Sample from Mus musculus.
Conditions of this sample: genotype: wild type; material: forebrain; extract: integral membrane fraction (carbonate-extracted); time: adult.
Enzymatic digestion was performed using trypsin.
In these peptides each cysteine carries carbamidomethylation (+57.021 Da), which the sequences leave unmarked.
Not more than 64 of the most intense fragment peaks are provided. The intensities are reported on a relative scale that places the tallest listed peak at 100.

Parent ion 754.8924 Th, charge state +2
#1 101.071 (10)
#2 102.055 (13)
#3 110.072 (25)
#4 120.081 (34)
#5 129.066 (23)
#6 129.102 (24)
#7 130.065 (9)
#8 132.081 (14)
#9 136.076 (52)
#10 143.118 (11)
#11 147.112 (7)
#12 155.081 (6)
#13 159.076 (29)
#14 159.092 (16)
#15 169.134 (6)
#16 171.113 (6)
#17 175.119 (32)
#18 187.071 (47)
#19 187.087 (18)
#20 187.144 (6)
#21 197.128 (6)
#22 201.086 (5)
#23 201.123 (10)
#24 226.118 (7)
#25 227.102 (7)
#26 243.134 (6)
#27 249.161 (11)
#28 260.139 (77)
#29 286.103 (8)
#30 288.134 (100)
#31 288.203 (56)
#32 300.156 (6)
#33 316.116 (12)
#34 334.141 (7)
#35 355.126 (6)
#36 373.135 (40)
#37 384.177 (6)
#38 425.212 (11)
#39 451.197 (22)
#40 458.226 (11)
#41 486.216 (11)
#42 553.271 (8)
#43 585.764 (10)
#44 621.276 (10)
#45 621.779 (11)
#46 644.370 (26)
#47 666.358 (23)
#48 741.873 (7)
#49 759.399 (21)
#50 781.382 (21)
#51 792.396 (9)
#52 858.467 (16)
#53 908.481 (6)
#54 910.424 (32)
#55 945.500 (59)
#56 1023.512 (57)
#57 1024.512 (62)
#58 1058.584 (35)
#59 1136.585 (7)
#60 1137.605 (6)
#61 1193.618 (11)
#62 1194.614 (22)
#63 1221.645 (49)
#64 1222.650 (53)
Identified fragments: 101.071 immonium Q | 136.076 immonium Y | 159.092 immonium W | 175.119 y(1) | 201.123 internal LS | 260.139 a(2) | 288.134 b(2) | 288.203 y(2) | 451.197 b(3) | 644.370 y(5) | 759.399 y(6) | 858.467 y(7) | 945.500 y(8) | 1058.584 y(9) | 1221.645 y(10) | 1222.650 y(10) isotope
Proposed peptide: TWYLSVDQLDLR [almost certain]
Explained intensity: 46%; Protein match: Claudin-12 (Cldn12, Q9ET43); Taxon: Mus musculus; Precursor neutral mass: 1507.770 Da; Residues whose order the peaks leave open: T1-W2, Q8-D10
Probable co-eluting peptide: DAEGILEDLQSYR/2 at m/z 754.87, with 187.071 b(2) | 316.116 b(3) | 373.135 b(4) | 425.212 y(3) | 486.216 b(5) | 553.271 y(4) | 666.358 y(5) | 781.382 y(6) | 910.424 y(7) | 1023.512 y(8) | 1193.618 y(10)